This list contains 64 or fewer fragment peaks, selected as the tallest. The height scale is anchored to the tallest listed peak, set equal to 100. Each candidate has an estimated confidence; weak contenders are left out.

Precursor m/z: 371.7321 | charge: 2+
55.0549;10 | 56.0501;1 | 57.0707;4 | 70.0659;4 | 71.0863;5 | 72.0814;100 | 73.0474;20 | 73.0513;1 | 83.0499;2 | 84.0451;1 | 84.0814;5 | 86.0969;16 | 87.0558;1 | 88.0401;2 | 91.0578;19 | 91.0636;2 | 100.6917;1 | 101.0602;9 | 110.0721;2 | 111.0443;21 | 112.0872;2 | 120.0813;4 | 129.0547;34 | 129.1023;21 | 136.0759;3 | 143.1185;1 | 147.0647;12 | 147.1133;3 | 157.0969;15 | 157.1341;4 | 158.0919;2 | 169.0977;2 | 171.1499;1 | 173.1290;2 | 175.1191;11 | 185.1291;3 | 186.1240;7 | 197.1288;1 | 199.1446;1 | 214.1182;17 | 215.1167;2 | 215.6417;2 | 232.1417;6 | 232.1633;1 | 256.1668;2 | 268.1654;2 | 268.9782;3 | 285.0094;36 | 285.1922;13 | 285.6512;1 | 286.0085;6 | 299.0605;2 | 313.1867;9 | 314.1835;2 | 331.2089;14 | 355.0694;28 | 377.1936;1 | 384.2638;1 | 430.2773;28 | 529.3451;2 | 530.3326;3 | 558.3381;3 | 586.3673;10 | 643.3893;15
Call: VGGVVVGR
Est. probability: 0.99
Modified residues: none | Formula: C32H59N11O9 | Precursor error: -0.1 ppm | Matched intensity: 50%
Explained peaks: immonium V at 72.0814, immonium R-NH3 at 112.0872, a2 at 129.1023, b2 at 157.0969, y1-NH3 at 158.0919, int VV-CO at 171.1499, y1 at 175.1191, a3 at 186.1240, int VV at 199.1446, b3 at 214.1182, y2-NH3 at 215.1167, y4 2+ at 215.6417, y2 at 232.1417, int GVV at 256.1668, a4 at 285.1922, b4 at 313.1867, y3-NH3 at 314.1835, y3 at 331.2089, y4 at 430.2773, y5 at 529.3451, y6 at 586.3673, y7 at 643.3893

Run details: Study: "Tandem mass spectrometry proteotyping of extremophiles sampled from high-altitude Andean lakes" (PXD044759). Environmental isolates cultivated from high-altitude Andean lakes were identified by tandem mass spectrometry proteotyping and compared with 16S rRNA gene sequencing. This dataset holds the shotgun proteome of isolate SS13, a potential new genus related to Chromatiaceae/Alteromonadaceae, searched against a Rheinheimera pan-proteome and its own genome-derived database. Proteolytic enzyme: trypsin. Instrument used: Q Exactive HF.